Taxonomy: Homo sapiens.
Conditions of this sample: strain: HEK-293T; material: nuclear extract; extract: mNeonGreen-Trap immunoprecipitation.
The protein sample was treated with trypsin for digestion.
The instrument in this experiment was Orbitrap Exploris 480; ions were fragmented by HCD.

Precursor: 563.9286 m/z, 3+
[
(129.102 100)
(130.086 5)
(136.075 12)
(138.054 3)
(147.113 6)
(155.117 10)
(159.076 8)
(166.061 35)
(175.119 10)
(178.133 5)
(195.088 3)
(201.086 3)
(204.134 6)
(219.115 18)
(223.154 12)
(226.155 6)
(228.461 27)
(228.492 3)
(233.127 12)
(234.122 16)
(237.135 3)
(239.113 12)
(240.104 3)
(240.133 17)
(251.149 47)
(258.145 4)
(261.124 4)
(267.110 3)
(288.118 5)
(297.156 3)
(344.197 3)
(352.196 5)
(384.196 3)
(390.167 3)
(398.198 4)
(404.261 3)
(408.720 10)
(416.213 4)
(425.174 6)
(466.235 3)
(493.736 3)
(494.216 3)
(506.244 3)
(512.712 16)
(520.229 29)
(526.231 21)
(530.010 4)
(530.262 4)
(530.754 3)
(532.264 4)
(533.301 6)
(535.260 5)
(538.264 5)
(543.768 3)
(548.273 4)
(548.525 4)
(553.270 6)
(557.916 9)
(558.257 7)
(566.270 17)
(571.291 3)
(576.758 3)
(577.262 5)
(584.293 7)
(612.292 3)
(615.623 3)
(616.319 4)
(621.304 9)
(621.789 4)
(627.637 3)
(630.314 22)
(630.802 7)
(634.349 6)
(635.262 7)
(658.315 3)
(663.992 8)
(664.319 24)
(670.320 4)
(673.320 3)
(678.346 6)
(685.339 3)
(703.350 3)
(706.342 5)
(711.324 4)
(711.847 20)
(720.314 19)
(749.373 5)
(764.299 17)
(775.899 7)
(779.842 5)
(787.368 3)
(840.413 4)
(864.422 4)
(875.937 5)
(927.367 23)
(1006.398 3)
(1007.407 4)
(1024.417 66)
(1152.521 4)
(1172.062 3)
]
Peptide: IHTGEKPYQCPECGK - 99%
Modified residues: none
Molecular formula: C72H112N20O23S2
Monoisotopic mass: 1688.7651 Da
Share of listed intensity explained: 44%
Cleavages seen: 9 of 14
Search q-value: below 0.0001
Source protein: Zinc finger protein 572 (ZNF572, Q7Z3I7)
Measured neutral mass: 1688.764 Da
Residues whose order the peaks leave open: G4-E5, Q9-C13
Labelled peaks: 147.113 [y1], 204.134 [y2], 764.299 [y7], 927.367 [y8], 1024.417 [y9], 512.712 [y9(2+)], 1152.521 [y10], 576.758 [y10(2+)], 720.314 [y13(2+)], 526.231 [y14(3+)], 251.149 [b2], 352.196 [b3], 538.264 [b5], 129.102 [y1-H2O], 130.086 [y1-NH3], 1006.398 [y9-H2O], 1007.407 [y9-NH3], 779.842 [y14-H2O(2+)], 223.154 [a2], 557.916 [precursor-H2O(3+)], 558.257 [precursor-NH3(3+)], 288.118 [TGE internal], 416.213 [TGEK internal], 425.174 [HTGE internal], 136.075 [Imm-Y], 577.262 [y10(2+)+i]
Probably mixed in: QDGPM[Oxidation]PKPHSVSLNDTETRK (4+, m/z 564.03): 404.261 [y3], 533.301 [y4], 634.349 [y5], 749.373 [y6]